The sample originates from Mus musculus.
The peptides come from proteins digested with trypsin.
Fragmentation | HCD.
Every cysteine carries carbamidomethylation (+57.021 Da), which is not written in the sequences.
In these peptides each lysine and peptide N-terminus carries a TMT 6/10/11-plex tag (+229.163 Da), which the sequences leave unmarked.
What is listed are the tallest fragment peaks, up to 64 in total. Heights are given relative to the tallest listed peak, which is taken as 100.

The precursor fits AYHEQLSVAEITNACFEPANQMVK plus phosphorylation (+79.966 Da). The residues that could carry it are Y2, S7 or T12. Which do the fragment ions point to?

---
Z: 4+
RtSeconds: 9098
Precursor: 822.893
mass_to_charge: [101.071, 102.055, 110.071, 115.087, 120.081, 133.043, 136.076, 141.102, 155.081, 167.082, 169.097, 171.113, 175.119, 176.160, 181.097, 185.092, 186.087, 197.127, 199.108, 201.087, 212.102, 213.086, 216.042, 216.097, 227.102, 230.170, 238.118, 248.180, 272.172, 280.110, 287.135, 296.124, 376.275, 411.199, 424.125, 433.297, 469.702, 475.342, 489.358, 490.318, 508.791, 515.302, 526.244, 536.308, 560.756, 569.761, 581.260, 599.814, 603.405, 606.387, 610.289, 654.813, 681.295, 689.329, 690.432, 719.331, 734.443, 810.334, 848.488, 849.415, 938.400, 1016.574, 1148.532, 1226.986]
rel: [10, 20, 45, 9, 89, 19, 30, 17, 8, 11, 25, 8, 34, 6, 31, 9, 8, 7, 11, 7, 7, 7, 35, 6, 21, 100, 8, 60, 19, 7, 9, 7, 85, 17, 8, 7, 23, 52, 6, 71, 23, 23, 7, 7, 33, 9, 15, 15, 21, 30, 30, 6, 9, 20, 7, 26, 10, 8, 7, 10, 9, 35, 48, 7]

It sits on Y2: AY[+79.9663]HEQLSVAEITNACFEPANQMVK. Fits Y2, not S7: b5++ at 469.702, b3 at 681.295 and b5 at 938.400. The ion evidence from b5++ at 469.702, b7++ at 569.761 and b10++ at 719.331 matches a modified Y2 and not a modification on T12.

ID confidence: 90%
Fragment assignments:
y1 376.28
y2 475.34
y3 606.39
y4 734.44
y5 848.49
y7 1016.57
y7++ 508.79
b3 681.30
b4 810.33
b5 938.40
b5++ 469.70
b6++ 526.24
b7++ 569.76
b9++ 654.81
b10++ 719.33
b7-H2O++ 560.76
b8-H2O++ 610.29
internal PA-CO 141.10
internal PA 169.10
internal VA 171.11
internal NA 186.09
internal EP-CO 199.11
internal AE 201.09
internal TN 216.10
internal EP 227.10
internal TNA 287.14
internal PANQ 411.20
immonium Q 101.07
immonium E 102.06
immonium H 110.07
immonium F 120.08
immonium C(cam) 133.04
immonium Y 136.08
immonium Y(ph) 216.04
whole tag 230.17